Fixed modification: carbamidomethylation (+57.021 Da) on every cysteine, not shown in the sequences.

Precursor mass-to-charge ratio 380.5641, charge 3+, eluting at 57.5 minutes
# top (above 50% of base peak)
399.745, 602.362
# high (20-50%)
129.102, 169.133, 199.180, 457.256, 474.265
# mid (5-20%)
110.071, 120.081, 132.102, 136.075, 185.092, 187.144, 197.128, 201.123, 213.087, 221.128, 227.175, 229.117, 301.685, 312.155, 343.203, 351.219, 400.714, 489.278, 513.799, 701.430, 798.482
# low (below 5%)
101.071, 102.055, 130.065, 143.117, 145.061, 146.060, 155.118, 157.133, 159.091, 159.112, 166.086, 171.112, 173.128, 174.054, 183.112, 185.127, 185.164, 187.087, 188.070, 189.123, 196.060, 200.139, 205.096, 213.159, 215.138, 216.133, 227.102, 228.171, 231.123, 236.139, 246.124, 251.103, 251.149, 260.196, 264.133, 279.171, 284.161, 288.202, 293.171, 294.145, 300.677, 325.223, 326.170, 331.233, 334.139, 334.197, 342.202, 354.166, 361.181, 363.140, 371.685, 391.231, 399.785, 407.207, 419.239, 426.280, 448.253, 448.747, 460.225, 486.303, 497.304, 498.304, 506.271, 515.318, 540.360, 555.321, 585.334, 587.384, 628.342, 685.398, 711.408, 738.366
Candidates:
#1 LLDPVKGERL | 0.99
Modifications: none
Error: -0.5 ppm
Backbone bonds with an ion: 8 of 9
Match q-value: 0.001
From protein: Plectin (PLEC, Q15149)
Location: 3870-3879
Organism: Homo sapiens
Measured neutral mass: 1138.670 Da
Residues the ladder does not order: G7-E8
Labelled peaks:
m/z 102.06: immonium E
m/z 132.10: y1
m/z 169.13: int. PV-CO
m/z 185.09: int. DP-CO
m/z 197.13: int. PV
m/z 199.18: a2
m/z 201.12: int. LD-CO
m/z 213.09: int. DP
m/z 227.18: b2
m/z 228.17: int. VK
m/z 229.12: int. LD
m/z 288.20: y2
m/z 293.17: y5-NH3²⁺
m/z 301.69: y5²⁺
m/z 312.16: int. DPV
m/z 325.22: int. PVK
m/z 326.17: int. LDP
m/z 342.20: b3
m/z 351.22: y6²⁺
m/z 391.23: y7-NH3²⁺
m/z 399.75: y7²⁺
m/z 448.25: y8-H2O²⁺
m/z 448.75: y8-NH3²⁺
m/z 457.26: y8²⁺
m/z 474.27: y4
m/z 513.80: y9²⁺
m/z 585.33: y5-NH3
m/z 602.36: y5
m/z 701.43: y6
m/z 798.48: y7

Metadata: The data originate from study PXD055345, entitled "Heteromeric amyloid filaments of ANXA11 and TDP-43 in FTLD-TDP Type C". organism=Homo sapiens. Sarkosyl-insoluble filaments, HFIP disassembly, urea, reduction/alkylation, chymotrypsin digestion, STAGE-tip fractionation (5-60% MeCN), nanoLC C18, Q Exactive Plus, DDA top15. Experimental condition: material: prefrontal cortex, sarkosyl-insoluble filament extract; clinical group: FTLD-TDP type C; extract: sarkosyl-insoluble, chymotrypsin digest; fraction: 2. Proteins were cut into peptides with chymotrypsin. MS2 spectra: HCD, acquired on Q Exactive Plus.